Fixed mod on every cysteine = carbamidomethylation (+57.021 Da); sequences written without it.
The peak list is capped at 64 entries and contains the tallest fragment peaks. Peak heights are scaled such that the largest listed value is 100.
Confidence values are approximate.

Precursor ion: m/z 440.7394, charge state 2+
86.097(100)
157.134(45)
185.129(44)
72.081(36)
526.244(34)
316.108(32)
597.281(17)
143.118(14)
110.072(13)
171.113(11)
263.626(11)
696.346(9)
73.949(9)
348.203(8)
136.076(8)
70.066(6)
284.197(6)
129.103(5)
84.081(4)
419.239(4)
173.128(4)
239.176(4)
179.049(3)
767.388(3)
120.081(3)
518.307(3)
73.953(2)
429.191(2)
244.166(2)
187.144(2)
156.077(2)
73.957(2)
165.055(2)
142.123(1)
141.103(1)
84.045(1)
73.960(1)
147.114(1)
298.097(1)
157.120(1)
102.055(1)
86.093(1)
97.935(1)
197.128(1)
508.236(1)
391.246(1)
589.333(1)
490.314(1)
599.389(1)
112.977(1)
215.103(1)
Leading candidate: LAVAPLHC (high, 99%)
Modified residues: only the fixed ones
Mass error: +0.7 ppm
Explained intensity: 85%
Bonds covered: 7 of 7
Protein: ZP domain-containing protein (NEMVEDRAFT_v1g245496, A7SIJ9)
Peptide ends: one end was not made by the enzyme
Order taken from the database: none
Explained peaks:
86.097,imm. L/I
157.134,a2
185.129,b2
72.081,imm. V
526.244,y4
316.108,y2
597.281,y5
143.118,int(AV-CO)
110.072,imm. H
171.113,int(AV)
263.626,y4++
696.346,y6
348.203,int(PLH)
70.066,imm. P
284.197,b3
419.239,int(APLH)
179.049,y1
767.388,y7
429.191,y3
298.097,y2-H2O
508.236,y4-H2O

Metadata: Species of origin: Nematostella vectensis. Peptides were produced with trypsin as the protease. Instrument used: Q Exactive. Fragmentation used: HCD.